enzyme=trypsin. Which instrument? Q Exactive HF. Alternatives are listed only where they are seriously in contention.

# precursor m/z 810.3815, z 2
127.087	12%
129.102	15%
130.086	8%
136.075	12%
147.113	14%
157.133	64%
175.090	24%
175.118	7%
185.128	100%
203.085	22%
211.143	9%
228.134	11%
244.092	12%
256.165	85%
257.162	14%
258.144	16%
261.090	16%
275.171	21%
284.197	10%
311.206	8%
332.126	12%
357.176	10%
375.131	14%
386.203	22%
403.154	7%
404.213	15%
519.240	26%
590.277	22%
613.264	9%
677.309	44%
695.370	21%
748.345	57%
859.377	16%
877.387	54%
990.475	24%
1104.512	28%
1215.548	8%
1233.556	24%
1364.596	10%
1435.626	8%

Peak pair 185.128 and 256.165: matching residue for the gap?
Peak-to-peak difference 71.037; matches alanine (A), residue mass 71.037.

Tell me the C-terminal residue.
The residue is lysine (K).

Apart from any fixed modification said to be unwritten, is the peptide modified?
No.

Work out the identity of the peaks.
ion	m/z
y1 +K	147.11
y2 +Q	275.17
y3 +E	404.21
y4 +D	519.24
y5 +A	590.28
y6 +S	677.31
y7 +A	748.35
y8 +E	877.39
y9 +L	990.48
y10 +N	1104.51
y11 +E	1233.56
y12 +M	1364.60
y13 +A	1435.63
b2 +AL	185.13
b3 +A	256.17
y1-H2O	129.10
y1-NH3	130.09
y2-H2O	257.16
y2-NH3	258.14
y3-H2O	386.20
y8-H2O	859.38
y11-H2O	1215.55
b6-NH3	613.26
a2	157.13
int. AM-CO	175.09
int. AM	203.09
int. NL	228.13
int. EN	244.09
int. ME	261.09
int. AME	332.13
int. ENL	357.18
int. MEN	375.13

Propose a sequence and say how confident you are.
ALAMENLEASADEQK (0.99)

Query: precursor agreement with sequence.
Theory gives m/z 810.3827; the error is then -1.5 ppm.

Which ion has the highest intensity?
For m/z 185.128, the assignment is b2: the first 2 residues (AL), charge 1+.